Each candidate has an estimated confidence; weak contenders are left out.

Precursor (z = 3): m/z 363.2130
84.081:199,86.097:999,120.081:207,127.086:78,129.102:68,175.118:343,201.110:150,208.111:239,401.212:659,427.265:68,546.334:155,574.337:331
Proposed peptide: KALGGFLPER (good, 90%)
Modifications: none | Formula: C50H82N14O13 | Calculated monoisotopic mass: 1086.6186 Da | Share of listed intensity explained: 89% | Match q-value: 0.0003 | Source protein: Pyruvate dehydrogenase E1 component (aceE, A0A9R0NTZ8) | Location: 486-495 | Measured neutral mass: 1086.617 Da | Stretches of unproven order: K1-G5, P8-E9
Assigned peaks: imm L/I at 86.10; y3 at 401.21; y1 at 175.12; b6 at 574.34; imm F at 120.08; imm K-NH3 at 84.08; a6 at 546.33; y3++ at 201.11; b5 at 427.27

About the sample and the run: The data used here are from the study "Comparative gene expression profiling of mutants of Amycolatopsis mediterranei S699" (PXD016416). The sample comes from Amycolatopsis mediterranei S699. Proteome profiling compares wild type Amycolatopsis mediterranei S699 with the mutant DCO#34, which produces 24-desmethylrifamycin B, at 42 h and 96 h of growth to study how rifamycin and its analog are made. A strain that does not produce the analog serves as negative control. The peptides result from digestion with trypsin. The data come from Q Exactive.